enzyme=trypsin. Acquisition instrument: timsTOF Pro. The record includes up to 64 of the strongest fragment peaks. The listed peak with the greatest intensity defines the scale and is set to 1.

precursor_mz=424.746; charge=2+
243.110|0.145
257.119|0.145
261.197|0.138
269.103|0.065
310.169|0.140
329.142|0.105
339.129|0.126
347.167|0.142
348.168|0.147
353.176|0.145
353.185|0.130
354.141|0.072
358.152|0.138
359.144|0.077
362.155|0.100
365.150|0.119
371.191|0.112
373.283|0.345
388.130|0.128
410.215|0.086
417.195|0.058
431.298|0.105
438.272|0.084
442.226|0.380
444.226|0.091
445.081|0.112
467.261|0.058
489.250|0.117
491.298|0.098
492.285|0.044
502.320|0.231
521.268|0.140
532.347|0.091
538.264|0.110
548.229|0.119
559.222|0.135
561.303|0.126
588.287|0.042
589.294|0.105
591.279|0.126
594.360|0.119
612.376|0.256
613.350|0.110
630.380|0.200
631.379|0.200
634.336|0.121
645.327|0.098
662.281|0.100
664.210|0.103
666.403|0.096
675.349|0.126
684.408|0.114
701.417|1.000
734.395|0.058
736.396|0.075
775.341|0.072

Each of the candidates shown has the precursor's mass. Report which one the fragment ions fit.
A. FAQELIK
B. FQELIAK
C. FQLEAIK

Choice A (FAQELIK).

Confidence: firm, 98%
Peak identities:
- internal AQE, 329.142
- b3, 347.167
- internal QEL, 371.191
- y3, 373.283
- internal AQEL, 442.226
- y4, 502.320
- a5, 561.303
- b5, 589.294
- y5-H2O, 612.376
- y5-NH3, 613.350
- y5, 630.380
- y6, 701.417